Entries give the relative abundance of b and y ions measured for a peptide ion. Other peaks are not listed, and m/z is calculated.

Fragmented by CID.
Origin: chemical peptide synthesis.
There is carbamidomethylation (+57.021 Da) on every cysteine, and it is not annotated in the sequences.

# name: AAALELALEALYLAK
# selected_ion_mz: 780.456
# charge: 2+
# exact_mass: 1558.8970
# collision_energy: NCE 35
# mz,Relative intensity,assignment
1417.830,0.01,y13
1413.799,0.20,b14
1342.762,0.18,b13
1233.709,0.09,y11
1229.678,0.21,b12
1104.666,0.15,y10
1066.614,0.84,b11
991.582,0.24,y9
953.530,0.39,b10
920.545,0.34,y8
882.493,0.26,b9
807.461,0.47,y7
753.451,0.51,b8
744.937,0.04,y14²⁺
709.419,0.05,y13²⁺
678.419,0.31,y6
673.900,0.02,y12²⁺
640.366,0.24,b7
617.358,0.05,y11²⁺
607.381,0.24,y5
569.329,0.13,b6
496.295,0.02,y9²⁺
494.297,1.00,y4
456.245,0.06,b5
331.234,0.12,y3
327.203,0.01,b4

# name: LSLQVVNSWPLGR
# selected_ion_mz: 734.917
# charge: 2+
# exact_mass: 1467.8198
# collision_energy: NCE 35
# mz,Relative intensity,assignment
1355.743,0.01,y12
1294.715,0.02,b12
1268.711,0.01,y11
1237.694,0.06,b11
1155.627,0.05,y10
1124.610,0.01,b10
1027.568,0.52,y9
1027.557,0.52,b9
928.500,0.49,y8
841.478,0.12,b8
829.432,0.43,y7
754.446,0.06,b7
715.389,0.19,y6
678.375,0.01,y12²⁺
640.403,0.15,b6
634.859,0.14,y11²⁺
628.357,0.29,y5
578.317,0.06,y10²⁺
541.334,0.14,b5
514.288,0.01,y9²⁺
442.277,1.00,y4
442.266,1.00,b4
415.219,0.01,y7²⁺
358.198,0.01,y6²⁺
345.224,0.02,y3
314.207,0.01,b3
232.140,0.03,y2

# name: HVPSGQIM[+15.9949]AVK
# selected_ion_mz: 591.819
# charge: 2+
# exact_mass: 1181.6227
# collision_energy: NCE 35
# mz,Relative intensity,assignment
1045.571,0.01,y10
1036.524,0.01,b10
946.503,1.00,y9
937.456,0.01,b9
866.419,0.01,b8
849.450,0.01,y8
762.418,0.01,y7
719.383,0.01,b7
705.396,0.01,y6
606.299,0.01,b6
577.338,0.01,y5
523.289,0.04,y10²⁺
518.766,0.01,b10²⁺
478.241,0.01,b5
473.755,0.02,y9²⁺
469.232,0.01,b9²⁺
464.254,0.01,y4
433.713,0.01,b8²⁺
425.229,0.01,y8²⁺
421.219,0.01,b4
381.713,0.01,y7²⁺
360.195,0.01,b7²⁺
334.187,0.01,b3
317.218,0.01,y3
246.181,0.01,y2
237.135,0.33,b2

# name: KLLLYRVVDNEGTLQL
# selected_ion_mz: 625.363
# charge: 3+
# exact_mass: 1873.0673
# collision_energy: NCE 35
# mz,Relative intensity,assignment
1343.768,0.01,b11
1100.683,0.01,b9
1087.563,0.01,y10
988.495,0.01,y9
889.426,0.01,y8
886.587,0.01,b7
871.994,1.00,b15²⁺
816.951,0.02,y14²⁺
807.964,0.58,b14²⁺
787.519,0.01,b6
774.399,0.01,y7
760.409,0.01,y13²⁺
751.422,0.43,b13²⁺
700.898,0.03,b12²⁺
672.388,0.04,b11²⁺
660.356,0.01,y6
631.418,0.01,b5
607.866,0.04,b10²⁺
550.845,0.05,b9²⁺
531.314,0.01,y5
493.331,0.03,b8²⁺
474.292,0.01,y4
443.797,0.01,b7²⁺
394.263,0.01,b6²⁺
373.245,0.02,y3
355.270,0.01,b3
316.213,0.01,b5²⁺
260.160,0.04,y2
242.186,0.06,b2

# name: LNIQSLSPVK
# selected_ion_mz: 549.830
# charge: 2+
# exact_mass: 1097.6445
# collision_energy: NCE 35
# mz,Relative intensity,assignment
985.568,0.07,y9
952.546,0.14,b9
871.525,0.90,y8
853.478,0.03,b8
758.441,0.85,y7
756.425,0.17,b7
669.393,0.30,b6
630.382,0.73,y6
556.309,0.03,b5
543.350,0.20,y5
493.287,0.05,y9²⁺
469.277,0.19,b4
436.266,0.20,y8²⁺
430.266,1.00,y4
379.724,0.01,y7²⁺
343.234,0.43,y3
341.218,0.26,b3
272.179,0.01,y5²⁺
246.181,0.02,y2
228.134,0.58,b2

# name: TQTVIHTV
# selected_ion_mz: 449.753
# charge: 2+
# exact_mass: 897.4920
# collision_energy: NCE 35
# mz,Relative intensity,assignment
797.452,0.01,y7
781.420,0.02,b7
680.373,0.05,b6
669.393,1.00,y6
568.345,0.16,y5
543.314,0.02,b5
469.277,0.13,y4
430.230,0.05,b4
391.214,0.17,b7²⁺
356.193,0.08,y3
340.690,0.01,b6²⁺
335.200,0.01,y6²⁺
331.161,0.08,b3
284.676,0.01,y5²⁺
235.142,0.01,y4²⁺
230.114,0.52,b2
219.134,0.04,y2

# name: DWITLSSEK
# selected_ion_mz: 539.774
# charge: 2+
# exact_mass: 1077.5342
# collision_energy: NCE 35
# mz,Relative intensity,assignment
932.436,0.02,b8
803.393,0.15,b7
777.435,1.00,y7
716.361,0.08,b6
664.351,0.76,y6
629.329,0.09,b5
563.304,0.13,y5
516.245,0.13,b4
482.261,0.06,y8²⁺
450.219,0.19,y4
415.198,0.27,b3
389.221,0.02,y7²⁺
363.187,0.10,y3
302.114,0.60,b2
282.155,0.01,y5²⁺
276.155,0.01,y2

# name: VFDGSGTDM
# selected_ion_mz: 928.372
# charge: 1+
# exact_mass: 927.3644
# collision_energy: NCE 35
# mz,Relative intensity,assignment
829.303,0.10,y8
779.321,1.00,b8
682.235,0.55,y7
664.294,0.56,b7
567.208,0.24,y6
563.246,0.12,b6
510.186,0.12,y5
506.225,0.14,b5
423.154,0.05,y4
419.193,0.04,b4
366.133,0.03,y3
362.171,0.03,b3
265.085,0.01,y2

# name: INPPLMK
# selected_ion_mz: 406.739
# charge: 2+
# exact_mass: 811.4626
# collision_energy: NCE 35
# mz,Relative intensity,assignment
699.386,0.03,y6
666.364,0.01,b6
585.343,1.00,y5
535.324,0.01,b5
488.290,0.01,y4
422.240,0.01,b4
391.237,0.01,y3
350.197,0.02,y6²⁺
325.187,0.01,b3
293.175,0.06,y5²⁺
278.153,0.01,y2
228.134,0.41,b2
147.113,0.01,y1

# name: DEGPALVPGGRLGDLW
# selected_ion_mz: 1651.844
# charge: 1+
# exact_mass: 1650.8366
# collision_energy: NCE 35
# mz,Relative intensity,assignment
1536.817,0.28,y15
1447.754,0.03,b15
1407.774,0.28,y14
1350.753,0.05,y13
1334.670,1.00,b14
1253.700,0.02,y12
1219.643,0.37,b13
1182.663,0.03,y11
1162.621,0.02,b12
1069.579,0.04,y10
1049.537,0.05,b11
970.510,0.08,y9
893.436,0.01,b10
873.458,0.01,y8
836.415,0.01,b9
816.436,0.01,y7
779.393,0.01,b8
759.415,0.02,y6
682.341,0.01,b7
603.314,0.01,y5
583.272,0.01,b6
490.230,0.01,y4

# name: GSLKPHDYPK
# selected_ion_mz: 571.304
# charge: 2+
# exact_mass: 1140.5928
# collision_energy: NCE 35
# mz,Relative intensity,assignment
997.547,0.01,y8
995.495,0.02,b9
898.442,0.34,b8
884.462,0.07,y7
756.367,1.00,y6
735.378,0.43,b7
659.315,0.03,y5
620.352,0.05,b6
542.793,0.05,y9²⁺
522.256,0.06,y4
499.277,0.07,y8²⁺
498.251,0.08,b9²⁺
483.293,0.02,b5
449.725,0.05,b8²⁺
442.735,0.08,y7²⁺
407.229,0.50,y3
386.240,0.03,b4
378.687,0.01,y6²⁺
368.193,0.09,b7²⁺
330.161,0.01,y5²⁺
258.145,0.01,b3
244.166,0.20,y2
242.150,0.06,b5²⁺

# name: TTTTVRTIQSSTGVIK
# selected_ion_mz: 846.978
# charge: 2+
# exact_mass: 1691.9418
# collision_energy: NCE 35
# mz,Relative intensity,assignment
1546.844,0.46,b15
1490.854,0.02,y14
1433.759,1.00,b14
1389.806,0.10,y13
1334.691,0.31,b13
1288.758,0.02,y12
1277.670,0.31,b12
1189.690,0.09,y11
1176.622,0.21,b11
1089.590,0.23,b10
1033.589,0.21,y10
1002.558,0.56,b9
932.541,0.09,y9
874.499,0.27,b8
819.457,0.37,y8
796.454,0.08,y15²⁺
773.925,0.14,b15²⁺
761.415,0.15,b7
745.930,0.21,y14²⁺
717.383,0.21,b14²⁺
695.407,0.09,y13²⁺
691.398,0.31,y7
667.849,0.09,b13²⁺
660.367,0.19,b6
644.883,0.15,y12²⁺
639.338,0.11,b12²⁺
604.366,0.13,y6
595.349,0.08,y11²⁺
545.299,0.29,b10²⁺
517.334,0.12,y5
517.298,0.12,y10²⁺
504.266,0.02,b5
416.287,0.23,y4
410.232,0.01,y8²⁺
405.198,0.02,b4
359.265,0.06,y3
304.150,0.01,b3
260.197,0.15,y2

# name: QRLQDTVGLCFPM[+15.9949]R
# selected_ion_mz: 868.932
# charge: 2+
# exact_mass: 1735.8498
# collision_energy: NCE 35
# mz,Relative intensity,assignment
1562.745,0.03,b13
1452.697,0.05,y12
1415.710,0.01,b12
1339.613,0.02,y11
1318.657,0.07,b11
1211.555,0.04,y10
1171.589,0.03,b10
1096.528,0.84,y9
1011.558,0.05,b9
995.480,0.06,y8
898.474,0.02,b8
896.412,0.07,y7
841.453,0.09,b7
839.390,0.19,y6
804.903,0.17,y13²⁺
742.384,0.02,b6
726.852,0.05,y12²⁺
726.306,0.05,y5
708.359,0.02,b12²⁺
670.310,0.01,y11²⁺
659.832,0.02,b11²⁺
641.337,1.00,b5
606.281,0.03,y10²⁺
566.276,0.04,y4
526.310,0.04,b4
506.283,0.01,b9²⁺
498.244,0.02,y8²⁺
449.741,0.01,b8²⁺
421.230,0.01,b7²⁺
419.207,0.02,y3
398.251,0.02,b3
322.154,0.01,y2
285.167,0.02,b2